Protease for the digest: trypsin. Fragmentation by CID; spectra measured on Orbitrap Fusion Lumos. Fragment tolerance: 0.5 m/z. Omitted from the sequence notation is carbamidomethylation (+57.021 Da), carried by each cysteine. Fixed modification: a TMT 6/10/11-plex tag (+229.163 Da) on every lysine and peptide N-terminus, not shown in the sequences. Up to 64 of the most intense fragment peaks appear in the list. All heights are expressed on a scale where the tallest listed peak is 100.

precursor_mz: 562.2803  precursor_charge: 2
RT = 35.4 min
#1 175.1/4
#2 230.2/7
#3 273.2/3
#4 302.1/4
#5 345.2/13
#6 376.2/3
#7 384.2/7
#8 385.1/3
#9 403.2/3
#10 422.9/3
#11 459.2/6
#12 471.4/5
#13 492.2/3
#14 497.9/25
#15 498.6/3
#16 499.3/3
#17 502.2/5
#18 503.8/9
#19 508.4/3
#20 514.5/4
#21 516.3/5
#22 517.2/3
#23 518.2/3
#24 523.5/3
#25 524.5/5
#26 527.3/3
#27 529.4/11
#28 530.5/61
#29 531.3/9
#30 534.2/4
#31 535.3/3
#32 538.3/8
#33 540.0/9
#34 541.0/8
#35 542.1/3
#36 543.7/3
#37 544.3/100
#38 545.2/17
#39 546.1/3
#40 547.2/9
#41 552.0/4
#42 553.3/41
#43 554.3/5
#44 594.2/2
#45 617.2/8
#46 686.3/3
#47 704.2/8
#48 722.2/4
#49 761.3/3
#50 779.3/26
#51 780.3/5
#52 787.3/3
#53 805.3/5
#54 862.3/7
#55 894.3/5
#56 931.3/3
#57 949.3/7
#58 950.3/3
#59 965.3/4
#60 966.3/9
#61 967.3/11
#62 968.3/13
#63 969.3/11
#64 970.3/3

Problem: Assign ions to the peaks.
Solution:
- prec-H2O^2+, 553.3
- y9, 779.3
- b1, 345.2
- b6, 704.2
- b5, 617.2
- b9, 949.3
- b8, 862.3
- b2-H2O, 384.2
- b3, 459.2
- b7, 805.3
- a4, 502.2
- y9 13C, 780.3
- y8, 722.2
- y1, 175.1
- y3-NH3, 302.1
- b7-H2O, 787.3
- b9 13C, 950.3
- b6-H2O, 686.3
- b9-H2O, 931.3
- y9-H2O, 761.3
- y6, 594.2

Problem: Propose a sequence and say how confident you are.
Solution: DGGASSTGSR, 0.99

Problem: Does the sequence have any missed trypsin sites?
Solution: No missed sites.

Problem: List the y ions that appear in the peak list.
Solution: y1, y6, y8 and y9.

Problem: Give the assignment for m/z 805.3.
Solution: That peak, m/z 805.3, is b7: the first 7 residues (DGGASST), charge 1+.